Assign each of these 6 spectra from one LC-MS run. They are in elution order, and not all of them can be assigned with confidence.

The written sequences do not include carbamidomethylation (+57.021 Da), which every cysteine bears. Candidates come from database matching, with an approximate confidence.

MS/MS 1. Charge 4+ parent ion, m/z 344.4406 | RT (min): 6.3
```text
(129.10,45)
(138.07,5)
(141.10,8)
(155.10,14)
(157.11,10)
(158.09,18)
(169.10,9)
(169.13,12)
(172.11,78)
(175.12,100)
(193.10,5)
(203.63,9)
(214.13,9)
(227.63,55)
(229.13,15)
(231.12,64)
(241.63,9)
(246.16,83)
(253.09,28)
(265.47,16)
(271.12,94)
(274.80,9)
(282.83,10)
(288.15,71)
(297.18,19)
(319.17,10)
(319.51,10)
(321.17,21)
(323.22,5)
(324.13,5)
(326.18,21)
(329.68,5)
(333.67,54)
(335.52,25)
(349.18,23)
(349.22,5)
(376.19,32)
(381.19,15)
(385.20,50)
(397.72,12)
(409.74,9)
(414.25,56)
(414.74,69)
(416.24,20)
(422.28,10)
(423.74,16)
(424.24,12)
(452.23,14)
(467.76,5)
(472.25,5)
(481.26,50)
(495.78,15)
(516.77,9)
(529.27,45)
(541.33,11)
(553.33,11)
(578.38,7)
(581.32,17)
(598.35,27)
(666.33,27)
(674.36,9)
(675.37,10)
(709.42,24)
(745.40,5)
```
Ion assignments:
| m/z | ion |
|---|---|
| 141.10 | internal-AP-CO |
| 157.11 | y_1-H2O |
| 158.09 | y_1-NH3 |
| 169.10 | internal-AP |
| 172.11 | y_3^2+ |
| 175.12 | y_1 |
| 193.10 | b_3^2+ |
| 229.13 | y_2-NH3 |
| 241.63 | b_4^2+ |
| 246.16 | y_2 |
| 253.09 | internal-HD |
| 271.12 | b_2-NH3 |
| 282.83 | b_7^3+ |
| 288.15 | b_2 |
| 321.17 | b_8^3+ |
| 324.13 | internal-HDA |
| 326.18 | y_3-NH3 |
| 333.67 | y_6^2+ |
| 381.19 | internal-KHD |
| 385.20 | b_3 |
| 397.72 | y_7^2+ |
| 414.25 | y_4 |
| 414.74 | b_7-H2O^2+ |
| 423.74 | b_7^2+ |
| 452.23 | internal-KHDA |
| 472.25 | b_8-H2O^2+ |
| 481.26 | b_8^2+ |
| 495.78 | y_9^2+ |
| 516.77 | b_9^2+ |
| 529.27 | y_5 |
| 553.33 | a_5 |
| 581.32 | b_5 |
| 666.33 | y_6 |
| 674.36 | internal-PPVKHD |
| 709.42 | b_6 |
Candidates, best first:
1. MRPPVKHDAPAR	secure
Share of listed intensity explained: 69%

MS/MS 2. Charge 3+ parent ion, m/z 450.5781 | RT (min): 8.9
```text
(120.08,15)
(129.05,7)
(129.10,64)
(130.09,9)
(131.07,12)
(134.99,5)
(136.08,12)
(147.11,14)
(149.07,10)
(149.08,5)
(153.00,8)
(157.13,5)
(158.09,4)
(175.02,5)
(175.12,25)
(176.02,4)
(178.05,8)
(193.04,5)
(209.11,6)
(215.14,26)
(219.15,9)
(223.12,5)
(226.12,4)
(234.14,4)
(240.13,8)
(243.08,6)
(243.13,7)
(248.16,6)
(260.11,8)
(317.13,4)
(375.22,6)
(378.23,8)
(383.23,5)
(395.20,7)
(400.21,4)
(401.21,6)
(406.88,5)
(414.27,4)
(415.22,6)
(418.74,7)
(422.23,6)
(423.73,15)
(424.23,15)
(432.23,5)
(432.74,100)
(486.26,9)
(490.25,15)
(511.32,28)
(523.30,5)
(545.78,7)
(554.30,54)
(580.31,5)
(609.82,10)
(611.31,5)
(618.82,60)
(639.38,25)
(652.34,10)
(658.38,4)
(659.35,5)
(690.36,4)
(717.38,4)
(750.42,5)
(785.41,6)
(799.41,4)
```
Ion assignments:
| m/z | ion |
|---|---|
| 136.08 | imm Y |
| 158.09 | y_1-NH3 |
| 175.12 | y_1 |
| 215.14 | a_2 |
| 243.13 | b_2 |
| 423.73 | y_6-H2O^2+ |
| 424.23 | y_6-NH3^2+ |
| 432.74 | y_6^2+ |
| 486.26 | b_4 |
| 490.25 | y_7^2+ |
| 545.78 | y_8-NH3^2+ |
| 554.30 | y_8^2+ |
| 580.31 | y_4 |
| 609.82 | y_9-H2O^2+ |
| 618.82 | y_9^2+ |
Candidates, best first:
1. LEKDQREYLR	probable
Share of listed intensity explained: 47%

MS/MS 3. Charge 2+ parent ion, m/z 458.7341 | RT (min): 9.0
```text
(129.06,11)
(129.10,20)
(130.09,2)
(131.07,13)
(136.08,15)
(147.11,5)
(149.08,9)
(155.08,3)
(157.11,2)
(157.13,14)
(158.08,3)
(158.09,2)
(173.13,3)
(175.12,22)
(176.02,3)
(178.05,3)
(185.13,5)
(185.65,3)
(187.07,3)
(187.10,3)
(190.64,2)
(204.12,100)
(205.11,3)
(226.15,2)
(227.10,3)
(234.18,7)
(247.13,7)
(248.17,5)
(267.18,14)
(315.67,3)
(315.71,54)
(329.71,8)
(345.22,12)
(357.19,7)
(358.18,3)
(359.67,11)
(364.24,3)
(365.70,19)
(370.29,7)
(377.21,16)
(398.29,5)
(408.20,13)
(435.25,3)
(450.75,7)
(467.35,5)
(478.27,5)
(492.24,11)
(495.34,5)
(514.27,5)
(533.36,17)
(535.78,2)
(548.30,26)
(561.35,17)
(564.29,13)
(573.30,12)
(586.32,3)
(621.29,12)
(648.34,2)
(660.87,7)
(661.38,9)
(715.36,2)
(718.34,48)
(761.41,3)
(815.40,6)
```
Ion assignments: no ion series assigned
Candidates, best first: no peptide assigned

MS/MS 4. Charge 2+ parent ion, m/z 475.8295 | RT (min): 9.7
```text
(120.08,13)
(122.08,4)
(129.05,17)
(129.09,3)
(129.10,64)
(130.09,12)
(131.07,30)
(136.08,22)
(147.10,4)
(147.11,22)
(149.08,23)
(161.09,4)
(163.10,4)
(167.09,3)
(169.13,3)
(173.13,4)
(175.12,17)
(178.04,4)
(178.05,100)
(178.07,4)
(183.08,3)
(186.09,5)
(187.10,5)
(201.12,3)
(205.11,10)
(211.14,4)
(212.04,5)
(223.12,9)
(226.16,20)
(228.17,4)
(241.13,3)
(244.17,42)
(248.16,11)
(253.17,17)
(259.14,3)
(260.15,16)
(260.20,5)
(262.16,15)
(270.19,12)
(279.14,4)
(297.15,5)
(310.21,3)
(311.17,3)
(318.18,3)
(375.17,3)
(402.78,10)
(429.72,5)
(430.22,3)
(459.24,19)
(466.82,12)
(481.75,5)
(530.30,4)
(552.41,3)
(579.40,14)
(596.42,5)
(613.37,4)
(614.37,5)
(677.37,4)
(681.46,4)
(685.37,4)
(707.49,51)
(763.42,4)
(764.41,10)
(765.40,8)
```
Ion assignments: no ion series assigned
Candidates, best first: no reliable match

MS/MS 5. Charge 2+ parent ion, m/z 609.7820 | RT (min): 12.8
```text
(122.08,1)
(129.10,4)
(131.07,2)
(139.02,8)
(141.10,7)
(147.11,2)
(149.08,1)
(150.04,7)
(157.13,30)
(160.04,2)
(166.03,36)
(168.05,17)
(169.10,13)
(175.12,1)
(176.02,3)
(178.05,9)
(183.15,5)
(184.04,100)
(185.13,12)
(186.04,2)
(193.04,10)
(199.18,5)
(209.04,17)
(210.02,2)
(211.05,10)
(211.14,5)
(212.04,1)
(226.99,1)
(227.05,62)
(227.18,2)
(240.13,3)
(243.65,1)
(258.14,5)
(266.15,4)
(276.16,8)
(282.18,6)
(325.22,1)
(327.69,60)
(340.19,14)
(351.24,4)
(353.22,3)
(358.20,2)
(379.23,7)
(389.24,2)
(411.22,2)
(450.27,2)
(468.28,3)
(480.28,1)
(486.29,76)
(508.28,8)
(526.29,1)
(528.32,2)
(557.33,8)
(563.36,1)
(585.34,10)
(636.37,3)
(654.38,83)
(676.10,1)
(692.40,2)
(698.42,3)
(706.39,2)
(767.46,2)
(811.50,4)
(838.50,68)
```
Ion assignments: no ion series assigned
Candidates, best first: unassigned

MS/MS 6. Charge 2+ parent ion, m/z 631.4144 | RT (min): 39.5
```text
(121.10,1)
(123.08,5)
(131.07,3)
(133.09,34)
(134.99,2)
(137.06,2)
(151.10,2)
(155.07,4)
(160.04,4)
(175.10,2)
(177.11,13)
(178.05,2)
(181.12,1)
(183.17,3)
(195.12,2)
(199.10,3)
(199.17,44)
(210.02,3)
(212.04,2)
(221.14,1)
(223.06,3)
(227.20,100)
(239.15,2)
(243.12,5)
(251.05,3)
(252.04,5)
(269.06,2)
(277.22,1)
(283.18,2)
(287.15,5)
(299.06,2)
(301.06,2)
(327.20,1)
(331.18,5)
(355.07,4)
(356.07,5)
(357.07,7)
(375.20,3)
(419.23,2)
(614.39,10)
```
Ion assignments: no ion series assigned
Candidates, best first: no peptide assigned

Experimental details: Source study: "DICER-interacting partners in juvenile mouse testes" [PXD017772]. Sample origin: Mus musculus. The study asks which proteins interact with the endonuclease DICER in male germ cells, as part of work on DICER's role in processing pericentric major satellite repeat transcripts during spermatogenesis. DICER was immunoprecipitated from juvenile mouse testis lysate in two replicates and compared with a rabbit IgG control immunoprecipitation. Sample conditions: material: testis lysate; time: 17-18 days postpartum; treatment: anti-DICER immunoprecipitation; extract: immunoprecipitate, on-bead trypsin digest. enzyme=trypsin. Instrument: Q Exactive HF-X; fragmentation: HCD.